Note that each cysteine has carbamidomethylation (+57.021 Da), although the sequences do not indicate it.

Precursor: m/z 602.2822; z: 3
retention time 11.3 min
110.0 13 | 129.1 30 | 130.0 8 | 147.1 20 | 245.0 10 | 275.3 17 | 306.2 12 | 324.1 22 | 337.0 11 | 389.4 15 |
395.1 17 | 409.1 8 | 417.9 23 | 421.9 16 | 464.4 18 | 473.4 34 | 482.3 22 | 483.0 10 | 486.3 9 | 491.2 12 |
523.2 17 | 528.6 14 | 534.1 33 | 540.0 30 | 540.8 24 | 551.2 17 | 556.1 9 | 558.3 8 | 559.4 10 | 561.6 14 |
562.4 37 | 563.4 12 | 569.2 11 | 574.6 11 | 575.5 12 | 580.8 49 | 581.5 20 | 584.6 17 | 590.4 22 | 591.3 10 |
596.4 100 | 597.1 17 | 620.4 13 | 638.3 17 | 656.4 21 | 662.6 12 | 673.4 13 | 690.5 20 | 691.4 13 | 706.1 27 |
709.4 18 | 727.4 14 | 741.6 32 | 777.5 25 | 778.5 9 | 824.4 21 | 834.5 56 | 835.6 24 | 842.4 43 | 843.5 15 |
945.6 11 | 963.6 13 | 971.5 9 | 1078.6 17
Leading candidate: EGHASSSADEGSQSSLKK (confidence 0.99)
Calculated mass: 1803.8235 Da; Precursor mass error: +0.7 ppm; Matched intensity: 63%; Protein match: Uncharacterized protein (TGME49_248740, S8G0I2)
Peak annotations: H immonium 110.0; y_1+ 147.1; y_2+ 275.3; b_3-H2O+ 306.2; b_3+ 324.1; y_7++ 389.4; y_8++ 417.9; b_9++ 421.9; b_5+ or y_9++ 482.3; b_10++ 486.3; y_10++ 540.0; b_12++ 558.3; y_5+ 562.4; y_5+ iso1 563.4; b_6+ 569.2; y_11++ 575.5; parent-H2O+++ 596.4; b_7-H2O+ 638.3; b_7+ 656.4; y_13++ 662.6; y_6-NH3+ 673.4; y_6+ 690.5; y_14++ 706.1; b_15++ or b_8-H2O+ 709.4; b_8+ 727.4; y_15++ 741.6; y_7+ 777.5; y_7+ iso1 778.5; b_9-H2O+ 824.4; y_8+ 834.5; y_8+ iso1 835.6; b_9+ 842.4; b_9+ iso1 843.5; y_9-H2O+ 945.6; y_9+ 963.6; b_10+ 971.5; y_10+ 1078.6

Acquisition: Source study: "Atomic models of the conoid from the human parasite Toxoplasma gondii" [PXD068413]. This one is from Toxoplasma gondii. Proteolysis: trypsin. Instrument for these spectra: Orbitrap Eclipse. Fragment masses are of low resolution, good to about 0.5 m/z.